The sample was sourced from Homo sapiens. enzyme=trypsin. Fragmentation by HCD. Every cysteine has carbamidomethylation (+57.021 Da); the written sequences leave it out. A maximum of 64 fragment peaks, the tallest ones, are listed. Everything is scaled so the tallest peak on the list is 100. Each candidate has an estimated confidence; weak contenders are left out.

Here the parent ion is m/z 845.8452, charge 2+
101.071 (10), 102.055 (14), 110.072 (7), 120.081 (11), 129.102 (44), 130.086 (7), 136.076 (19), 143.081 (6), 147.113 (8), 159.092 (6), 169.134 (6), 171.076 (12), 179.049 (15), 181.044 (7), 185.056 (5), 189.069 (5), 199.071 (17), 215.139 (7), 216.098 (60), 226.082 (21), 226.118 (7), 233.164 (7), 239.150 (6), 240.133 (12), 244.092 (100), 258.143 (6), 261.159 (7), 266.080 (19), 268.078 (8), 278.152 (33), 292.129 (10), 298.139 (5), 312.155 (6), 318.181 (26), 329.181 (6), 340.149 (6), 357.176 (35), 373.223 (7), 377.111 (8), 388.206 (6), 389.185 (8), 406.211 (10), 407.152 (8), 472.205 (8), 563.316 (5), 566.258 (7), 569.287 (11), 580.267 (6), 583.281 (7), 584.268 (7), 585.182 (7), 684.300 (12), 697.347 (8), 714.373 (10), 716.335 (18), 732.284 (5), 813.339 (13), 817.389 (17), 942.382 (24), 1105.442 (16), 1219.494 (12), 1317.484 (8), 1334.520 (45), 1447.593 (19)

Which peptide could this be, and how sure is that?
NEIDNYEEDYQKM
Certainty: 99%

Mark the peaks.
m/z 101.071: Imm-Q
m/z 102.055: Imm-E
m/z 136.076: Imm-Y
m/z 216.098: a2
m/z 226.082: b2-18
m/z 244.092: b2
m/z 278.152: y2
m/z 292.129: internal YQ
m/z 329.181: a3
m/z 340.149: b3-17
m/z 357.176: b3
m/z 389.185: y3-17
m/z 406.211: y3
m/z 407.152: internal NYE
m/z 472.205: b4
m/z 684.300: y5
m/z 732.284: b6-17
m/z 813.339: y6
m/z 942.382: y7
m/z 1105.442: y8
m/z 1219.494: y9
m/z 1317.484: y10-17
m/z 1334.520: y10
m/z 1447.593: y11

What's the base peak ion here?
The signal at m/z 244.092 corresponds to b2, namely the first 2 residues (NE), charge 1+.

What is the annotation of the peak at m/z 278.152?
Assignment for m/z 278.152: y2, i.e. the last 2 residues (KM), charge 1+.

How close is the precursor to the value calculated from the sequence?
Expected m/z 845.8487; deviation -4.1 ppm.